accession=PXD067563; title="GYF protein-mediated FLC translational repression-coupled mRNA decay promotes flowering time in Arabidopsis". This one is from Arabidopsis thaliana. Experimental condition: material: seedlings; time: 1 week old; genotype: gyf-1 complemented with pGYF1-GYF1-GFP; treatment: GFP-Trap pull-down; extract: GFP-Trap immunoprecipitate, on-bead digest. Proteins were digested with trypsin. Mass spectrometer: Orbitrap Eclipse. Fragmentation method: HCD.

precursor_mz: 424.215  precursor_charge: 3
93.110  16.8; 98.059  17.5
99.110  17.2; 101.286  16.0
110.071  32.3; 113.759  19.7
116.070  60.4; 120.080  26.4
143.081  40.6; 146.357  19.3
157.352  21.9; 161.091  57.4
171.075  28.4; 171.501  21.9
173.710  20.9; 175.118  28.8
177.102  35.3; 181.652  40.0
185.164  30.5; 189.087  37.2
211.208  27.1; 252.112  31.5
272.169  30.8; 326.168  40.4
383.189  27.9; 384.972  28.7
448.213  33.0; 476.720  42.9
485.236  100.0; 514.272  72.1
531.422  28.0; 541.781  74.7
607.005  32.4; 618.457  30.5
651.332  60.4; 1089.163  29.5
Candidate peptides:
- STLGFNHQNPR | 0.99
Molecular formula: C54H83N19O17
Cleavage: one end was not made by the enzyme
Stretches of unproven order: S1-T2, G4-F5, Q8-N9
What each peak is:
110.071: imm. H
120.080: imm. F
161.091: a2
171.075: b2-H2O
175.118: y1
189.087: b2
272.169: y2
326.168: y5^2+
383.189: y6^2+
448.213: y7-NH3^2+
476.720: y8-NH3^2+
485.236: y8^2+
514.272: y4
541.781: y9^2+
651.332: y5